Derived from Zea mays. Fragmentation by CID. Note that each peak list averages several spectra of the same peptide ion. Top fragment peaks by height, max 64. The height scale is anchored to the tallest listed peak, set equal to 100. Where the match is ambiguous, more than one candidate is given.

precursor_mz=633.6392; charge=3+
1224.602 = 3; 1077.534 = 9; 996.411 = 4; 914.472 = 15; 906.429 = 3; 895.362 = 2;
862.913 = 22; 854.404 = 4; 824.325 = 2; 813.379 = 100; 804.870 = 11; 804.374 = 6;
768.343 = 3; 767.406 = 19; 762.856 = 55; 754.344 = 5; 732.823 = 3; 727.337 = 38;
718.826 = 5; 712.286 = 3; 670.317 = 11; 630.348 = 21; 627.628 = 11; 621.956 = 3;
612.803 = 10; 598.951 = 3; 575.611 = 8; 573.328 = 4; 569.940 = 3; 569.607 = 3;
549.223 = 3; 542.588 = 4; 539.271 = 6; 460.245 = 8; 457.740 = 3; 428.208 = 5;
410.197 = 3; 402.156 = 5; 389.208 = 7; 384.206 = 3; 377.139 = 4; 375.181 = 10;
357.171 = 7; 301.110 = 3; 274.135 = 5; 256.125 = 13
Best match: SSVTANDFYFHGLAGQGK
Confidence: 0.99
Runners-up: -
Mods: none
Theoretical neutral mass: 1897.8959 Da
Explained intensity: 91%
Backbone bonds with an ion: 14 of 17
Annotation: y4 (389.208), y5 (460.245), y6 (573.328), y7 (630.348), y8 (767.406), y8^2+ (384.206), y9 (914.472), y9^2+ (457.740), y10 (1077.534), y10^2+ (539.271), y11 (1224.602), y11^2+ (612.803), y12^2+ (670.317), y13^2+ (727.337), y14^2+ (762.856), y15^2+ (813.379), y15^3+ (542.588), y16^2+ (862.913), y16^3+ (575.611), y17^2+ (906.429), b3 (274.135), b4 (375.181), y13-NH3^2+ (718.826), y14-NH3^2+ (754.344), y15-NH3^2+ (804.870), y16-NH3^2+ (854.404), b3-H2O (256.125), b4-H2O (357.171), b5-H2O (428.208), parent-H2O^3+ (627.628), AND internal (301.110), NDF internal (377.139), TAND internal (402.156)